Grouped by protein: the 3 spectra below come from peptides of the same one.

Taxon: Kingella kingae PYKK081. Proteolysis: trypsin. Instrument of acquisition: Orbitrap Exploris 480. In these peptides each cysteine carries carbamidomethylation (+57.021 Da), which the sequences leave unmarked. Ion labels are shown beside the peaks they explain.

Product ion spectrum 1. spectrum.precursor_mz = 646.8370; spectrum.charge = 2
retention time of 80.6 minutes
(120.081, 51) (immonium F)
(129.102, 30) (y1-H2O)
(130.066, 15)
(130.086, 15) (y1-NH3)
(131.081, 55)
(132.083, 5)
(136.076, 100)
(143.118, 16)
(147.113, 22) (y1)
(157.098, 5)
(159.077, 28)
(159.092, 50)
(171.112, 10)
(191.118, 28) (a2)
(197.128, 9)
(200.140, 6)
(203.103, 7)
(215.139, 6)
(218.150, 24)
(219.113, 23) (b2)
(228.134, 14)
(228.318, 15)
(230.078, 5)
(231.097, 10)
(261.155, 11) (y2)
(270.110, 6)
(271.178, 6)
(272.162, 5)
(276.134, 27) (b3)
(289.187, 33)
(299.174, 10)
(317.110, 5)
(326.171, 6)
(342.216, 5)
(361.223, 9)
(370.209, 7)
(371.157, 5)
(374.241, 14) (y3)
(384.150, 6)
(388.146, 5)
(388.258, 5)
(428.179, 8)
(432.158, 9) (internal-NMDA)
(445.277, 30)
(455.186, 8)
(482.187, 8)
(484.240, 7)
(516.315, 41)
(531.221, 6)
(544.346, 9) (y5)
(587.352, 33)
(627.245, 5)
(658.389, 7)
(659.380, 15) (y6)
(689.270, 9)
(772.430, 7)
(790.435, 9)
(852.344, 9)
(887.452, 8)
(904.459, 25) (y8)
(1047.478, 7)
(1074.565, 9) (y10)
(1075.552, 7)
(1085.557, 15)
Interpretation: FAGINMDAVLNK
Reliability: 99%

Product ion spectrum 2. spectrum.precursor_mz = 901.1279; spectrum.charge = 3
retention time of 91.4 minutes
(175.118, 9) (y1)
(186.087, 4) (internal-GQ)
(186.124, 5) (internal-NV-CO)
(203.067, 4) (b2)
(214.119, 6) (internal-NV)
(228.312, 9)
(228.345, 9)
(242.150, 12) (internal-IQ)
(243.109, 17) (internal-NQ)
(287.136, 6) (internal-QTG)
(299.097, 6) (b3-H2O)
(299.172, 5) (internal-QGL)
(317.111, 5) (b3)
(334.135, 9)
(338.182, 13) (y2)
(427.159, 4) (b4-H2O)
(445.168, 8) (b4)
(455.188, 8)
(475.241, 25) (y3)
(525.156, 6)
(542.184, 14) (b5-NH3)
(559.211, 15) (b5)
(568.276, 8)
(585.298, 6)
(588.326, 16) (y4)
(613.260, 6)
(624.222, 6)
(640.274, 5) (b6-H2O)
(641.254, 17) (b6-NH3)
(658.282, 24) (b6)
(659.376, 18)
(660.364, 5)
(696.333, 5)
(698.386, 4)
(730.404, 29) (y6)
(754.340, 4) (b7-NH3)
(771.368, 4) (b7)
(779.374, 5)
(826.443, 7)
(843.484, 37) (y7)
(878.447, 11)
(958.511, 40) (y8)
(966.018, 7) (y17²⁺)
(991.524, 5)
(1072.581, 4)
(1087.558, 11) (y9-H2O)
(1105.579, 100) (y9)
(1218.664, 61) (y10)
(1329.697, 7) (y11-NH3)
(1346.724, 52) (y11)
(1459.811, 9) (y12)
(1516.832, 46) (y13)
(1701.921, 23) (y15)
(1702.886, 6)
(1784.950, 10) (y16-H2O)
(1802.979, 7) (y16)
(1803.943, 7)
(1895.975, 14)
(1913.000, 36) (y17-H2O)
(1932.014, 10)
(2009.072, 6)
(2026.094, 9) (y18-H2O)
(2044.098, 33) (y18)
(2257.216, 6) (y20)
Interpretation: DSNQNVIQTGQGLQIFDLAALHYR
Reliability: 99%

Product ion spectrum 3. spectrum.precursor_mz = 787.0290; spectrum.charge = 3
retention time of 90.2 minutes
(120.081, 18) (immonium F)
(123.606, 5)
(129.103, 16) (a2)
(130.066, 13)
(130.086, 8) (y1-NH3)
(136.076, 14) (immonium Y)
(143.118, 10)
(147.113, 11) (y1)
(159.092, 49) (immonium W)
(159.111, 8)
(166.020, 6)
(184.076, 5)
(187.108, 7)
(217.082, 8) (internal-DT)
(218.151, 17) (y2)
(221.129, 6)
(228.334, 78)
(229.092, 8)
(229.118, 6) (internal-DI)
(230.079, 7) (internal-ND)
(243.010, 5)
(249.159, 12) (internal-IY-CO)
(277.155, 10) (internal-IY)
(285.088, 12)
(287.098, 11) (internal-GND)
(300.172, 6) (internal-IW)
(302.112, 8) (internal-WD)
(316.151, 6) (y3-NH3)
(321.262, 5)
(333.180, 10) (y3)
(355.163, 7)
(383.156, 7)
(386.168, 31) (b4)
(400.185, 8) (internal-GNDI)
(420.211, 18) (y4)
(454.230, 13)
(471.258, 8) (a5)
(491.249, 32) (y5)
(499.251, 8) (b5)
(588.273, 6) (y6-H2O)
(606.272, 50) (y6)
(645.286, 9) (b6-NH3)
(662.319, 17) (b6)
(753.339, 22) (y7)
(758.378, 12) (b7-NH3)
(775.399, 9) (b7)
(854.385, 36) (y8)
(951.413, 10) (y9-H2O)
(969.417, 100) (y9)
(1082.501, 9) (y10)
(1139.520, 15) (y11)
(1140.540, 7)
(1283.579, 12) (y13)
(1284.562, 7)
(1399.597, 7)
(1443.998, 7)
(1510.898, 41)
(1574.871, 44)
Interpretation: VGNDIYIWDGSGIDTFDASDAK
Reliability: 99%

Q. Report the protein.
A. Serralysin (NCTC10529_01671, A0AAX2J4U5).

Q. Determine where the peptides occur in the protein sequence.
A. DSNQNVIQTGQGLQIFDLAALHYR (743-766), VGNDIYIWDGSGIDTFDASDAK (790-811), FAGINMDAVLNK (1006-1017).

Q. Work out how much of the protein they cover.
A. 5%, that is 58 of 1113 residues.